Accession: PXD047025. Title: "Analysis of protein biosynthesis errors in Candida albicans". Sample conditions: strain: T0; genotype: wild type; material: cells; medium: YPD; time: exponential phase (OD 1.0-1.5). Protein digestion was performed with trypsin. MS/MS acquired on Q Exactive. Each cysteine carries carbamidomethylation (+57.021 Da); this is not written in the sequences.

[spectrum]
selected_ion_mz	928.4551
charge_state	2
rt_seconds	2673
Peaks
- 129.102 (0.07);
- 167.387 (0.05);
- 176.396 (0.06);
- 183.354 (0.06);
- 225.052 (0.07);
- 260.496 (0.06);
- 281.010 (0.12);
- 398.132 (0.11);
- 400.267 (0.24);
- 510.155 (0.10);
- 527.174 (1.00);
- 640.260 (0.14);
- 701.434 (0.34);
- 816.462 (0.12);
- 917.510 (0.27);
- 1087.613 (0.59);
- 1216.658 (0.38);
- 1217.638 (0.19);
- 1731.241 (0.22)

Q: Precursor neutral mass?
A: Neutral mass = 2 × (m/z − 1.00728) = 1854.896 Da.

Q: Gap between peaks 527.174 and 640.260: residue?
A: A gap of 113.086 fits leucine or isoleucine (L/I), residue mass 113.084.

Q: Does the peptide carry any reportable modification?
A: Yes - cyclisation to pyroglutamate on the N-terminus.

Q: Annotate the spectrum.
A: 398.132: b4, 400.267: y3, 510.155: b5-NH3, 527.174: b5, 640.260: b6, 701.434: y6, 816.462: y7, 917.510: y8, 1087.613: y10, 1216.658: y11

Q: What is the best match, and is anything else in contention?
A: (pyro)-QGDNEIEGLTDTTVPKR
Confidence in the match: very strong

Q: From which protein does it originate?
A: Small ribosomal subunit protein eS6 (RPS6A, A0A1D8PL99), residues 116 to 132.